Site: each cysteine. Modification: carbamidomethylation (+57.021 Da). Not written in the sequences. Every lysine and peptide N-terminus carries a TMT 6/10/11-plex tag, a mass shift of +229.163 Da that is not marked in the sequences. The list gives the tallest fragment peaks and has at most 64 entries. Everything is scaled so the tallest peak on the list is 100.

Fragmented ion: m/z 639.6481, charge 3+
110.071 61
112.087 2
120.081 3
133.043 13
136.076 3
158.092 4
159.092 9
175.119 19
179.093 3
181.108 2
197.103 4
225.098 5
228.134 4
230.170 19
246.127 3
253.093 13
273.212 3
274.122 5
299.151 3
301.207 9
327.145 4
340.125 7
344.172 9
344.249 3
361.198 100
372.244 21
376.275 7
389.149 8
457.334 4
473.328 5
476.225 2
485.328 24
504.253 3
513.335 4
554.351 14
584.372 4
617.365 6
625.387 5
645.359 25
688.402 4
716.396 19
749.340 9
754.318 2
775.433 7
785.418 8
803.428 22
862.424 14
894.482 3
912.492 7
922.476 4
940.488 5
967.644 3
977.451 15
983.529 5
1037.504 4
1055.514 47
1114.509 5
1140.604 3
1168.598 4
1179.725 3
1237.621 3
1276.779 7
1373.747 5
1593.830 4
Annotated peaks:
* 110.071 = Imm-H
* 112.087 = Imm-R-NH3
* 133.043 = Imm-C(cam)
* 158.092 = y_1-NH3
* 159.092 = Imm-W
* 175.119 = y_1
* 197.103 = internal-SH-CO
* 225.098 = internal-SH
* 230.170 = cleaved tag
* 246.127 = internal-LC-CO
* 253.093 = internal-HD
* 273.212 = a_1
* 274.122 = internal-LC
* 301.207 = b_1
* 340.125 = internal-SHD
* 344.172 = y_2-NH3
* 344.249 = a_2
* 361.198 = y_2
* 372.244 = b_2
* 389.149 = internal-DIC
* 457.334 = a_3
* 476.225 = y_3
* 485.328 = b_3
* 617.365 = a_4
* 645.359 = b_4
* 688.402 = a_5
* 716.396 = b_5
* 749.340 = y_5
* 775.433 = a_6
* 785.418 = b_6-H2O
* 803.428 = b_6
* 862.424 = y_6
* 912.492 = a_7
* 922.476 = b_7-H2O
* 940.488 = b_7
* 977.451 = y_7
* 1037.504 = b_8-H2O
* 1055.514 = b_8
* 1114.509 = y_8
* 1140.604 = a_9
* 1168.598 = b_9
Rank 1: AALCASHDICIDWR
How sure: confident
Modified residues: only the fixed ones | Chemical formula: C79[13C]4H130N23[15N]O24S2 | Calculated mass: 1915.9236 Da | Protein: Mucin-5AC (MUC5AC, P98088) | Position in protein: 5192-5205 | Measured neutral mass: 1915.922 Da | Residues the ladder does not order: C10-I11

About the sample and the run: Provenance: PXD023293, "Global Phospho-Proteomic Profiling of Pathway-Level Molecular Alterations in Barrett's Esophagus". The biological material was derived from Homo sapiens. Experimental condition: material: esophageal biopsy; multiplexed: Barrett's esophagus, paired adjacent normal and non-Barrett's control biopsies. The sample was digested using trypsin. Data were collected on Q Exactive HF-X. Note that fragments of known charge are reported as if singly charged.